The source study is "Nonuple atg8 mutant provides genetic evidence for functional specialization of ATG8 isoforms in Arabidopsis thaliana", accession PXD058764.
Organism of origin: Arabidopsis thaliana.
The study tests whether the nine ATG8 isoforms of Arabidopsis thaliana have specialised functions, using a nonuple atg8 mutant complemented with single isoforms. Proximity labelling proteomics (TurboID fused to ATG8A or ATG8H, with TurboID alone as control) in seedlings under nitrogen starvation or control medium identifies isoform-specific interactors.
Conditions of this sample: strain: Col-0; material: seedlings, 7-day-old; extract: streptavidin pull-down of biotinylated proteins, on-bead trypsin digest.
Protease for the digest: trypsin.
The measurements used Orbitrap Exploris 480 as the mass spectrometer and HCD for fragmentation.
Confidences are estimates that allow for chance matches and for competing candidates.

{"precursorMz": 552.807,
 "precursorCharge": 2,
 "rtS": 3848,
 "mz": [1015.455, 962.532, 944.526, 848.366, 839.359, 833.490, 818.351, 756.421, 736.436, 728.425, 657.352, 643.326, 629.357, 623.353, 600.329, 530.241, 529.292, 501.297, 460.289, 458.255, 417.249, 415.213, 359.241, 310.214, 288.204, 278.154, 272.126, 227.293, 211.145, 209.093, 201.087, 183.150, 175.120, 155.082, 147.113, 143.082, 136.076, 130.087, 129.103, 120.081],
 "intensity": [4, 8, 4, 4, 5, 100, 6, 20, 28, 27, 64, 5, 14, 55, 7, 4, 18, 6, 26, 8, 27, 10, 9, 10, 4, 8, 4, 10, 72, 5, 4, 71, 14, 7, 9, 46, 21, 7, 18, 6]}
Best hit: AAEPLYTALR (99%)
Modifications: none
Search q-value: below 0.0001
Precursor neutral mass: 1103.599 Da
Residues the ladder does not order: none
Peak annotations: 136.076: imm(Y), 143.082: b2+, 175.120: y1+, 183.150: int. PL-CO, 201.087: int. AE, 211.145: int. PL, 272.126: b3+, 288.204: y2+, 359.241: y3+, 417.249: y7++, 460.289: y4+, 623.353: y5+, 736.436: y6+, 833.490: y7+, 944.526: y8-H2O+, 962.532: y8+